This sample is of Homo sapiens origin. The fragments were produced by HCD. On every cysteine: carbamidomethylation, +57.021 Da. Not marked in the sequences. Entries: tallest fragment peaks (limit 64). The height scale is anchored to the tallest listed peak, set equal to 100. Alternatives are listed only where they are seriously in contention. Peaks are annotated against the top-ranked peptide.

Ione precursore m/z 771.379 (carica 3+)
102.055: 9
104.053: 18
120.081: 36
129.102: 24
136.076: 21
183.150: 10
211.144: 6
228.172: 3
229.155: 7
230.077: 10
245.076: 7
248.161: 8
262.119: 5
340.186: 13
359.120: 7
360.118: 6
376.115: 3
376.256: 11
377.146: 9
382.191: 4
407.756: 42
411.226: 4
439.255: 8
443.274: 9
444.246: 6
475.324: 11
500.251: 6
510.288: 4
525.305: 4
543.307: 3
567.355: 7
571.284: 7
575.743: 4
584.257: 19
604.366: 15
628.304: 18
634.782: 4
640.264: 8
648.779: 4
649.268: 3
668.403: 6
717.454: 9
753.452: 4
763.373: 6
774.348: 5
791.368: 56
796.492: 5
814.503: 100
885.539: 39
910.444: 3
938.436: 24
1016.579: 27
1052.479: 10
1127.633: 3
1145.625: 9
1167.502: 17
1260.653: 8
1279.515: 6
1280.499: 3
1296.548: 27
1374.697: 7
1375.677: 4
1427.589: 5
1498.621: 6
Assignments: y2 (248.161), y3 (376.256), y4 (475.324), y5 (604.366), y6 (717.454), y7 (814.503), y7(2+) (407.756), y8 (885.539), y8(2+) (443.274), y9 (1016.579), y10 (1145.625), y11 (1260.653), y12 (1374.697), b5 (500.251), b6 (571.284), b7 (628.304), b8 (791.368), b9 (938.436), b10 (1052.479), b11 (1167.502), b11(2+) (584.257), b12 (1296.548), b12(2+) (648.779), b13 (1427.589), b14 (1498.621), y1-H2O (129.102), y7-H2O (796.492), b8-NH3 (774.348), b11-NH3(2+) (575.743), b12-NH3 (1279.515), b12-NH3(2+) (640.264), a8 (763.373), a9 (910.444), int. PI-CO (183.150), int. PI (211.144), int. VK (228.172), int. ND (230.077), int. DE (245.076), int. FN (262.119), int. PIE (340.186), int. NDE (359.120), int. DEM (376.115), int. FND (377.146), int. APIE (411.226), int. PIEV (439.255), imm E (102.055), imm M (104.053), imm F (120.081), imm Y (136.076)
Leading candidate: KAANDAGYFNDEMAPIEVKTK (prob. 99%)
PTMs: none
Monoisotopic mass: 2311.1154 Da
Backbone bonds with an ion: 15 of 20
Protein match: 3-ketoacyl-CoA thiolase, mitochondrial (ACAA2, P42765)
Species: Homo sapiens
Residues whose order the peaks leave open: K1-D5, T20-K21